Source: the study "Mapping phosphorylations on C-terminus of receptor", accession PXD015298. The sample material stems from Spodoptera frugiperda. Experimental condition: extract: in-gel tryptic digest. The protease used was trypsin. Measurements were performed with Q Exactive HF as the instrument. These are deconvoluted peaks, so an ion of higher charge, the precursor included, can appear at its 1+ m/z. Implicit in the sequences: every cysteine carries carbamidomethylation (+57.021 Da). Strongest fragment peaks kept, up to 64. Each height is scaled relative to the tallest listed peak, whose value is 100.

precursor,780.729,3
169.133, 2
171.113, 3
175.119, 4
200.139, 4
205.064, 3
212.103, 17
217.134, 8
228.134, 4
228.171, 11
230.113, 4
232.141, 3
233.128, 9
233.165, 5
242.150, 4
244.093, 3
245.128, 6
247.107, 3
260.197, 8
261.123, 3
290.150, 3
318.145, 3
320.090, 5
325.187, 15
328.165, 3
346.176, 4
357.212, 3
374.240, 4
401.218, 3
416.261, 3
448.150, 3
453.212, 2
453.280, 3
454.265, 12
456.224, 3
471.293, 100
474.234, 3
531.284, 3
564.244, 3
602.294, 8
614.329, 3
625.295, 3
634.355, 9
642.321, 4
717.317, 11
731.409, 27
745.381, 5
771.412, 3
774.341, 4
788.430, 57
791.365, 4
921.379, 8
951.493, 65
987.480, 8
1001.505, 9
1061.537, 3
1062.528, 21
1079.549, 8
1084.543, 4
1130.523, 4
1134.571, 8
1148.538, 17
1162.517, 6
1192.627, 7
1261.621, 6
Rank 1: VKPFTQQDGM[Oxidation]IQYGPYPNLK
How sure: firm, 98%
Molecular formula: C107H162N26O31S; Explained intensity: 83%; Backbone bonds with an ion: 11 of 19; Order not fixed by the main ion series: V1-K2, P3-G9, L19-K20
Interpreted peaks: 205.06 -> internal-GM[Oxidation]; 212.10 -> internal-PN; 217.13 -> internal-PF-CO; 228.13 -> b4-NH3^2+; 228.17 -> b2; 230.11 -> internal-TQ; 233.13 -> internal-PY-CO; 242.15 -> internal-IQ; 244.09 -> internal-QD; 245.13 -> internal-PF; 260.20 -> y2; 261.12 -> internal-PY; 318.15 -> internal-YGP; 320.09 -> internal-DGM[Oxidation]; 325.19 -> internal-PNL; 328.17 -> internal-PFT-H2O; 346.18 -> internal-PFT; 357.21 -> y3-NH3; 374.24 -> y3; 448.15 -> internal-QDGM[Oxidation]; 453.28 -> y4-H2O; 454.27 -> y4-NH3; 471.29 -> y4; 474.23 -> internal-PFTQ; 602.29 -> internal-PFTQQ; 634.36 -> y5; 717.32 -> internal-PFTQQD; 731.41 -> y6; 788.43 -> y7; 951.49 -> y8; 1001.51 -> b9; 1062.53 -> y9-NH3; 1079.55 -> y9; 1084.54 -> b10-CH4SO; 1130.52 -> b10-H2O; 1148.54 -> b10; 1192.63 -> y10; 1261.62 -> b11